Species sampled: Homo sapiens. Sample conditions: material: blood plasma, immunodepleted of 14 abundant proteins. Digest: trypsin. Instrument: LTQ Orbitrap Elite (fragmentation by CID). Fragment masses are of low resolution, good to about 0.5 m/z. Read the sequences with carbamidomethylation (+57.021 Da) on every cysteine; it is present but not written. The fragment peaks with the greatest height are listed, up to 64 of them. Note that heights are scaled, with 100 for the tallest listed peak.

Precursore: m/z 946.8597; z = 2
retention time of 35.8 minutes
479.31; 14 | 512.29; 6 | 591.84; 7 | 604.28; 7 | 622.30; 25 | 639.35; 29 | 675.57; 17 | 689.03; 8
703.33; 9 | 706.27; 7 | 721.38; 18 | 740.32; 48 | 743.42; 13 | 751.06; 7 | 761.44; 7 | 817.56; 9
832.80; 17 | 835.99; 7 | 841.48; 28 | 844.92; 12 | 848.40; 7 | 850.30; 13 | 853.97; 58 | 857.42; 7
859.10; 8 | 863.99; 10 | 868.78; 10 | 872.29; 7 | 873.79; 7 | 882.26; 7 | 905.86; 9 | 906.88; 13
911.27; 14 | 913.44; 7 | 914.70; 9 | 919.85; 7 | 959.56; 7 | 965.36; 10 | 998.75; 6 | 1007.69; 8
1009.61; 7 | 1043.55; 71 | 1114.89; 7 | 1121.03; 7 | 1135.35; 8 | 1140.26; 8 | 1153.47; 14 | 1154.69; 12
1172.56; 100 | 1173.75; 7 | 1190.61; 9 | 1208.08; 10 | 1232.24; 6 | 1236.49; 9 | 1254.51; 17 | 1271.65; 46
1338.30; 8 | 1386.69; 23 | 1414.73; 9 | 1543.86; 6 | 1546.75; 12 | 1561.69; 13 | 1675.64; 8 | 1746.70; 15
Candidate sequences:
1. GECCDVEDSTTCFNAK - 99%
Mods: only the fixed ones; Elemental formula: C73H113N21O32S3; Theoretical neutral mass: 1891.7023 Da; Precursor error: +1.4 ppm; Share of listed intensity explained: 64%; Protein: Vitamin D-binding protein (GC, P02774); Organism: Homo sapiens; Specificity: one end was not made by the enzyme; Order taken from the database: G1-E2
Ion assignments:
479.31; 14 = y4 | 512.29; 6 = none | 591.84; 7 = none | 604.28; 7 = b5-18 | 622.30; 25 = b5 | 639.35; 29 = y5 | 675.57; 17 = none | 689.03; 8 = none
703.33; 9 = b6-18 | 706.27; 7 = none | 721.38; 18 = b6 | 740.32; 48 = y6 | 743.42; 13 = none | 751.06; 7 = none | 761.44; 7 = none | 817.56; 9 = none
832.80; 17 = none | 835.99; 7 = none | 841.48; 28 = y7 | 844.92; 12 = y14-18^2 | 848.40; 7 = none | 850.30; 13 = b7 | 853.97; 58 = y14^2 | 857.42; 7 = none
859.10; 8 = none | 863.99; 10 = none | 868.78; 10 = none | 872.29; 7 = none | 873.79; 7 = none | 882.26; 7 = none | 905.86; 9 = none | 906.88; 13 = none
911.27; 14 = none | 913.44; 7 = none | 914.70; 9 = none | 919.85; 7 = none | 959.56; 7 = none | 965.36; 10 = b8 | 998.75; 6 = none | 1007.69; 8 = none
1009.61; 7 = none | 1043.55; 71 = y9 | 1114.89; 7 = none | 1121.03; 7 = none | 1135.35; 8 = b10-18 | 1140.26; 8 = none | 1153.47; 14 = b10 | 1154.69; 12 = none
1172.56; 100 = y10 | 1173.75; 7 = y10 13C | 1190.61; 9 = none | 1208.08; 10 = none | 1232.24; 6 = none | 1236.49; 9 = b11-18 | 1254.51; 17 = b11 | 1271.65; 46 = y11
1338.30; 8 = none | 1386.69; 23 = y12 | 1414.73; 9 = none | 1543.86; 6 = none | 1546.75; 12 = y13 | 1561.69; 13 = b13 | 1675.64; 8 = b14 | 1746.70; 15 = b15